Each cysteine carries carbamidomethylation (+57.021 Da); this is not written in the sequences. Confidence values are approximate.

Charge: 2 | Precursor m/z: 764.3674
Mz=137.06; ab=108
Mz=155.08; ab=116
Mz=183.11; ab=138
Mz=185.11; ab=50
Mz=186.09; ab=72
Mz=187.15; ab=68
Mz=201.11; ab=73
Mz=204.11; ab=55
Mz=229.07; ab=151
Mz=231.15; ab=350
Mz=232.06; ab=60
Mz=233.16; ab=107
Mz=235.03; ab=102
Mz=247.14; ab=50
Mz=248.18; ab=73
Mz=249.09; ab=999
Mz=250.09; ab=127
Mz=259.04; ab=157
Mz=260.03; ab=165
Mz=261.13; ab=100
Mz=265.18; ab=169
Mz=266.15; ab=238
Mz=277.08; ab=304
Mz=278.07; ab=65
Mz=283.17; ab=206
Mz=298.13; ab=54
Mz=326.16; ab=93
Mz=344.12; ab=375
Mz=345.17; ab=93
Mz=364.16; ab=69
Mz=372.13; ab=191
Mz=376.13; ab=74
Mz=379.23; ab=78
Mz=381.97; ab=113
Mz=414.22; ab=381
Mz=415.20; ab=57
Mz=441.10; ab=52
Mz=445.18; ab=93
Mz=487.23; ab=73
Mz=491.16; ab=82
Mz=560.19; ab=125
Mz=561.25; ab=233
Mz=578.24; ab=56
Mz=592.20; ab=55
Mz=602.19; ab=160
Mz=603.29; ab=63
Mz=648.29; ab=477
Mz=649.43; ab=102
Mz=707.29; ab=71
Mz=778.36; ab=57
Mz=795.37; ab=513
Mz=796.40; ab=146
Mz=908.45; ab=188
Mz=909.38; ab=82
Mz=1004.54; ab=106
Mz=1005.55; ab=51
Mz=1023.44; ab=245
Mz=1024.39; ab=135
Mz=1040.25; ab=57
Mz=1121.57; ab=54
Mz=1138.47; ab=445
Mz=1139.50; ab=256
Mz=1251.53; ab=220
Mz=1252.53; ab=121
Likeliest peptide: EFLDDLFSFMQK[Label:13C(6)15N(2)] (prob. 99%)
Modifications: a heavy SILAC label on K12
Error: -0.3 ppm
Measured neutral mass: 1526.720 Da
Fragment matches:
Mz=137.06; ab=108; label=y1-H2O
Mz=155.08; ab=116; label=y1
Mz=183.11; ab=138; label=n/a
Mz=185.11; ab=50; label=n/a
Mz=186.09; ab=72; label=n/a
Mz=187.15; ab=68; label=n/a
Mz=201.11; ab=73; label=n/a
Mz=204.11; ab=55; label=n/a
Mz=229.07; ab=151; label=n/a
Mz=231.15; ab=350; label=n/a
Mz=232.06; ab=60; label=n/a
Mz=233.16; ab=107; label=n/a
Mz=235.03; ab=102; label=n/a
Mz=247.14; ab=50; label=n/a
Mz=248.18; ab=73; label=n/a
Mz=249.09; ab=999; label=a2
Mz=250.09; ab=127; label=n/a
Mz=259.04; ab=157; label=b2-H2O
Mz=260.03; ab=165; label=b2-NH3
Mz=261.13; ab=100; label=n/a
Mz=265.18; ab=169; label=y2-H2O
Mz=266.15; ab=238; label=y2-NH3
Mz=277.08; ab=304; label=b2
Mz=278.07; ab=65; label=n/a
Mz=283.17; ab=206; label=y2
Mz=298.13; ab=54; label=n/a
Mz=326.16; ab=93; label=n/a
Mz=344.12; ab=375; label=n/a
Mz=345.17; ab=93; label=n/a
Mz=364.16; ab=69; label=n/a
Mz=372.13; ab=191; label=b3-H2O
Mz=376.13; ab=74; label=n/a
Mz=379.23; ab=78; label=n/a
Mz=381.97; ab=113; label=n/a
Mz=414.22; ab=381; label=y3
Mz=415.20; ab=57; label=y3 iso1
Mz=441.10; ab=52; label=n/a
Mz=445.18; ab=93; label=n/a
Mz=487.23; ab=73; label=b4-H2O
Mz=491.16; ab=82; label=n/a
Mz=560.19; ab=125; label=n/a
Mz=561.25; ab=233; label=y4
Mz=578.24; ab=56; label=n/a
Mz=592.20; ab=55; label=a5
Mz=602.19; ab=160; label=b5-H2O
Mz=603.29; ab=63; label=b5-H2O iso1
Mz=648.29; ab=477; label=y5
Mz=649.43; ab=102; label=y5 iso1
Mz=707.29; ab=71; label=n/a
Mz=778.36; ab=57; label=y6-NH3
Mz=795.37; ab=513; label=y6
Mz=796.40; ab=146; label=y6 iso1
Mz=908.45; ab=188; label=y7
Mz=909.38; ab=82; label=y7 iso1
Mz=1004.54; ab=106; label=n/a
Mz=1005.55; ab=51; label=n/a
Mz=1023.44; ab=245; label=y8
Mz=1024.39; ab=135; label=y8 iso1
Mz=1040.25; ab=57; label=n/a
Mz=1121.57; ab=54; label=y9-NH3
Mz=1138.47; ab=445; label=y9
Mz=1139.50; ab=256; label=y9 iso1
Mz=1251.53; ab=220; label=y10
Mz=1252.53; ab=121; label=y10 iso1

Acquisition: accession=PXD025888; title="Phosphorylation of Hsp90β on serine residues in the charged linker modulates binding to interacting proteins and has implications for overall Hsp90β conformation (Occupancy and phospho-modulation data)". The sample was sourced from Homo sapiens. Instrument used: Orbitrap Fusion. Fragment m/z values are accurate only to about 0.5.